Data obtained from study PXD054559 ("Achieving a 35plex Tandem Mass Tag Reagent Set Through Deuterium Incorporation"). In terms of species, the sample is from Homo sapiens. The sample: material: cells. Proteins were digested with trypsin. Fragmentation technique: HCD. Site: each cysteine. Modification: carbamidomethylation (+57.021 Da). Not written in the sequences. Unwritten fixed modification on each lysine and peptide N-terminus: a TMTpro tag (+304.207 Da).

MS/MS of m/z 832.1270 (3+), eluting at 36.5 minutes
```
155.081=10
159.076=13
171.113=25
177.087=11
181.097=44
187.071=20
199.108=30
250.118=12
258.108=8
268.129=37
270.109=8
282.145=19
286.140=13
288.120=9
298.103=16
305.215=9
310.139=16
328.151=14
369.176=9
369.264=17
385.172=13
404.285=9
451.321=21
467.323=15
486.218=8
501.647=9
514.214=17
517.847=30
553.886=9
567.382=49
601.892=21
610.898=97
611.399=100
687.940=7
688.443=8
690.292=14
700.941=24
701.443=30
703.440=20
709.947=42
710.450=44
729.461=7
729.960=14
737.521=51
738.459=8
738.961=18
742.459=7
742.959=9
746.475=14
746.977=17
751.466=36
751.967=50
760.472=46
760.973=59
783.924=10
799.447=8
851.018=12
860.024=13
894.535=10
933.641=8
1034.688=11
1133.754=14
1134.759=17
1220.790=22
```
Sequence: KPVTVSPTTPTSPTEGEAS (confidence 0.99)
Theoretical neutral mass: 2493.3459 Da
Bond coverage: 9 of 18
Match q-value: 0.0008
From protein: Cytoplasmic dynein 1 light intermediate chain 1 (DYNC1LI1, Q9Y6G9)
Location: 505-523
Annotated peaks: [(177.087, "y2"), (690.292, "y7"), (737.521, "b1"), (369.264, "b1^2"), (933.641, "b3"), (467.323, "b3^2"), (1034.688, "b4"), (517.847, "b4^2"), (1133.754, "b5"), (567.382, "b5^2"), (1220.790, "b6"), (610.898, "b6^2"), (709.947, "b8^2"), (760.472, "b9^2"), (159.076, "y2-H2O"), (288.120, "y3-H2O"), (601.892, "b6-H2O^2"), (700.941, "b8-H2O^2"), (751.466, "b9-H2O^2"), (171.113, "int(PT-CO)"), (181.097, "int(PT-H2O)"), (187.071, "int(EG)"), (199.108, "int(PT)"), (258.108, "int(GEA)"), (268.129, "int(SPT-H2O)"), (286.140, "int(SPT)"), (310.139, "int(PTE-H2O)"), (328.151, "int(PTE)"), (385.172, "int(PTEG)"), (514.214, "int(PTEGE)"), (305.215, "whole tag"), (611.399, "b6^2 iso1"), (701.443, "b8-H2O^2 iso1"), (710.450, "b8^2 iso1"), (751.967, "b9-H2O^2 iso1"), (760.973, "b9^2 iso1"), (1134.759, "b5 iso1")]